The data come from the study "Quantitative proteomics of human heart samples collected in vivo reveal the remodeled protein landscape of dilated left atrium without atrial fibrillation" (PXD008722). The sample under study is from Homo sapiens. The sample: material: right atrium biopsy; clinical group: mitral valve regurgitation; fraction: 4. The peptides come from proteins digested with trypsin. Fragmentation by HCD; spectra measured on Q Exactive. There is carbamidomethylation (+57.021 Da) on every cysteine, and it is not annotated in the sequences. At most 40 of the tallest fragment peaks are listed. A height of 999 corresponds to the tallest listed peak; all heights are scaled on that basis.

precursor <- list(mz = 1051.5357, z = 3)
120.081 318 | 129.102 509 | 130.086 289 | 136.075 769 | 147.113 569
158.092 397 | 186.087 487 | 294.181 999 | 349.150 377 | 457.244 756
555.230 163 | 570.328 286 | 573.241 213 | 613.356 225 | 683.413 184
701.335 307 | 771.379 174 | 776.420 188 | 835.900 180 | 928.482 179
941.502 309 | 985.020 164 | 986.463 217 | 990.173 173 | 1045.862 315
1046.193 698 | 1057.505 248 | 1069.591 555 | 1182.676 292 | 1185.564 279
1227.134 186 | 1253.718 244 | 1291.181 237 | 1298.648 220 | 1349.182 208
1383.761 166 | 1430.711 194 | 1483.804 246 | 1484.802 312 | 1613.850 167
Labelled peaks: 147.113 is y1, 294.181 is y2, 457.244 is y3, 570.328 is y4, 683.413 is y5, 941.502 is y7, 1069.591 is y8, 1182.676 is y9, 1253.718 is y10, 1483.804 is y12, 186.087 is b2, 349.150 is b3, 573.241 is b5, 701.335 is b6, 1057.505 is b9, 1185.564 is b10, 1298.648 is b11, 129.102 is y1-H2O, 130.086 is y1-NH3, 555.230 is b5-H2O, 158.092 is a2, 1045.862 is precursor-NH3+++, 120.081 is immonium F, 136.075 is immonium Y, 1046.193 is precursor-NH3+++ M+1, 1484.802 is y12 M+1
Leading candidate: NAYSHKENLQLNQETEAIKEELLYFK
Est. probability: 99%
Modifications: none; Elemental formula: C141H218N36O46; Explained intensity: 80%; Cleavages seen: 17 of 25; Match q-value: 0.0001; Protein's organism: Homo sapiens; Observed mass: 3151.585 Da; Order not fixed by the main ion series: N1-A2, S4-H5, E7-L9, N12-E14, T15-E16